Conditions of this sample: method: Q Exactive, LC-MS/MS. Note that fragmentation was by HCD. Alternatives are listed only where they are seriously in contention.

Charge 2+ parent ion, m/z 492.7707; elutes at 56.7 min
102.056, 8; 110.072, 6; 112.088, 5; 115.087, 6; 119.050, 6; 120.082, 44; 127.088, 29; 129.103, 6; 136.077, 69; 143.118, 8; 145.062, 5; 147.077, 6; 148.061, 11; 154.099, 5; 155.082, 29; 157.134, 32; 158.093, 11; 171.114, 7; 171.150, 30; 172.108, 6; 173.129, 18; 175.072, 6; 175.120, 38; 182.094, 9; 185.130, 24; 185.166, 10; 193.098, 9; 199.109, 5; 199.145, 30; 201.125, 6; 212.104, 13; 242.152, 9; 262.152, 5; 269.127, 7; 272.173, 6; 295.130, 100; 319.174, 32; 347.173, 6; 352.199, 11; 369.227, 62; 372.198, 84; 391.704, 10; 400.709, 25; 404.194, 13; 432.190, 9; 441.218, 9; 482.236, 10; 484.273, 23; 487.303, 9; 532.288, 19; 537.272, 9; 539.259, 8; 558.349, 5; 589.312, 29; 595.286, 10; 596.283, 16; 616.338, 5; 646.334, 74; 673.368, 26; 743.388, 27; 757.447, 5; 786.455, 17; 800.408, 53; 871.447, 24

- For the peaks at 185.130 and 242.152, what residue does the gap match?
  A residue mass of 57.021, that of glycine (G), matches the observed gap of 57.022.

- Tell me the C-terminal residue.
  R, that is, arginine.

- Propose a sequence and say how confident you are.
  LAGPGGYPPR (confident, 99%)

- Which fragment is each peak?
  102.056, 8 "n/a"; 110.072, 6 "n/a"; 112.088, 5 "Imm-R-NH3"; 115.087, 6 "n/a"; 119.050, 6 "n/a"; 120.082, 44 "n/a"; 127.088, 29 "internal GP-CO"; 129.103, 6 "n/a"; 136.077, 69 "Imm-Y"; 143.118, 8 "n/a"; 145.062, 5 "n/a"; 147.077, 6 "n/a"; 148.061, 11 "n/a"; 154.099, 5 "n/a"; 155.082, 29 "internal GP"; 157.134, 32 "a2"; 158.093, 11 "y1-NH3"; 171.114, 7 "n/a"; 171.150, 30 "n/a"; 172.108, 6 "n/a"; 173.129, 18 "n/a"; 175.072, 6 "n/a"; 175.120, 38 "y1"; 182.094, 9 "n/a"; 185.130, 24 "b2"; 185.166, 10 "n/a"; 193.098, 9 "n/a"; 199.109, 5 "n/a"; 199.145, 30 "n/a"; 201.125, 6 "n/a"; 212.104, 13 "internal GPG"; 242.152, 9 "b3"; 262.152, 5 "n/a"; 269.127, 7 "internal GPGG"; 272.173, 6 "y2"; 295.130, 100 "n/a"; 319.174, 32 "n/a"; 347.173, 6 "n/a"; 352.199, 11 "y3-NH3"; 369.227, 62 "y3"; 372.198, 84 "y7 2+"; 391.704, 10 "n/a"; 400.709, 25 "y8 2+"; 404.194, 13 "n/a"; 432.190, 9 "n/a"; 441.218, 9 "n/a"; 482.236, 10 "n/a"; 484.273, 23 "n/a"; 487.303, 9 "n/a"; 532.288, 19 "y4"; 537.272, 9 "n/a"; 539.259, 8 "n/a"; 558.349, 5 "n/a"; 589.312, 29 "y5"; 595.286, 10 "n/a"; 596.283, 16 "n/a"; 616.338, 5 "n/a"; 646.334, 74 "y6"; 673.368, 26 "n/a"; 743.388, 27 "y7"; 757.447, 5 "n/a"; 786.455, 17 "n/a"; 800.408, 53 "y8"; 871.447, 24 "y9"

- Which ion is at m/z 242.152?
  m/z 242.152, ion b3, the first 3 residues (LAG), charge 1+.

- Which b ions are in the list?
  b2 and b3.